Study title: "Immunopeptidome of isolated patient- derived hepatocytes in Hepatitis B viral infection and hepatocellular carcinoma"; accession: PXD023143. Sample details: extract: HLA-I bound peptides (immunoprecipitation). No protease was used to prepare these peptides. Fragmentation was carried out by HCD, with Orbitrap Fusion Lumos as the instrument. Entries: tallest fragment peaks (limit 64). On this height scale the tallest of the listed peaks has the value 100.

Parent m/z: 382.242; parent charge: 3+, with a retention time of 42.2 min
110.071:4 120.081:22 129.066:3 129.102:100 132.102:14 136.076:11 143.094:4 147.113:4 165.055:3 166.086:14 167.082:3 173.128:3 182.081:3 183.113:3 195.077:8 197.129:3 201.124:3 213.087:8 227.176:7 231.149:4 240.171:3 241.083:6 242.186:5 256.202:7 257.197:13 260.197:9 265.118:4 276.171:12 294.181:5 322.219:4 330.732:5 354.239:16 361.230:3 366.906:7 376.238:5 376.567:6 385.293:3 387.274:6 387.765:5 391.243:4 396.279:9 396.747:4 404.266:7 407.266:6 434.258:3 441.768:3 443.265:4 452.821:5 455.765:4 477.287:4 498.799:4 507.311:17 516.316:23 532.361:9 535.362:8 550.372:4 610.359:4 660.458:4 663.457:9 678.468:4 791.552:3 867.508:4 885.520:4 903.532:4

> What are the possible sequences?
[Gln->pyro-Glu]-QEIKKKFKL
Confidence: 99%

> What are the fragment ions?
120.081 immonium F
132.102 y1
213.087 a2
241.083 b2
242.186 y2-H2O
260.197 y2
376.238 prec-H2O^3
376.567 prec-NH3^3
385.293 int(KKK)
387.765 y6-NH3^2
396.279 y6^2
404.266 int(KKF)
407.266 y3
434.258 b7-H2O^2
443.265 b7^2
452.821 y7^2
498.799 b8-NH3^2
507.311 b8^2
532.361 int(KKKF)
535.362 y4
610.359 b5
663.457 y5
791.552 y6
867.508 b7-H2O
885.520 b7

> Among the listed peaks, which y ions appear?
y1, y2, y3, y4, y5, y6 and y7.

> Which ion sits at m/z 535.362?
For m/z 535.362, the assignment is y4: the last 4 residues (KFKL), charge 1+.